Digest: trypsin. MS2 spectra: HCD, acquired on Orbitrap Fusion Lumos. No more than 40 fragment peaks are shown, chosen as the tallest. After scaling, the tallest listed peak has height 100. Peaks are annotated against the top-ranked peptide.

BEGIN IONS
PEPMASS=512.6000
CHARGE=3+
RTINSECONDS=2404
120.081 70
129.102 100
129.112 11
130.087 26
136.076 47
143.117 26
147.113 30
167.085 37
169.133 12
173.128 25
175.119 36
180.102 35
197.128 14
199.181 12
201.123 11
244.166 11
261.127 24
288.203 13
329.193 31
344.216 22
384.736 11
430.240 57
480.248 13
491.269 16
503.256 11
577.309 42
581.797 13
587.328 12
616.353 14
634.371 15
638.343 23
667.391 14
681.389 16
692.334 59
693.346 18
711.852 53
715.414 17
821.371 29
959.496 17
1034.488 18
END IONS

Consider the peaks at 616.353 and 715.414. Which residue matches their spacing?
Gap: 99.061 | Match: valine (V) | Residue mass: 99.068

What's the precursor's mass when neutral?
Neutral mass = 3 × (m/z − 1.00728) = 1534.778 Da.

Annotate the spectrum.
Imm-F (120.081); Imm-R (129.112); y1 (175.119); b2-CH4SO (197.128); b2 (261.127); y3 (329.193); y4 (430.240); b8 2+ (480.248); prec-CH4SO 3+ (491.269); y5 (577.309); y10 2+ (581.797); b5 (616.353); y11 2+ (638.343); y6 (692.334); y12 2+ (711.852); b6 (715.414); y7 (821.371); b8 (959.496); y9 (1034.488)

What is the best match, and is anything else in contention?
{"IM[Oxidation]LKNVEDFTGPR": 0.99}

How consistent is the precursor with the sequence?
Theoretical m/z = 512.6011, thus error = -2.1 ppm.

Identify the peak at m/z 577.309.
The peak at m/z 577.309 is y5: the last 5 residues (FTGPR), charge 1+.

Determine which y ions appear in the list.
y1, y3, y4, y5, y6, y7, y9, y10, y11 and y12.

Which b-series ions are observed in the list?
b2, b5, b6 and b8.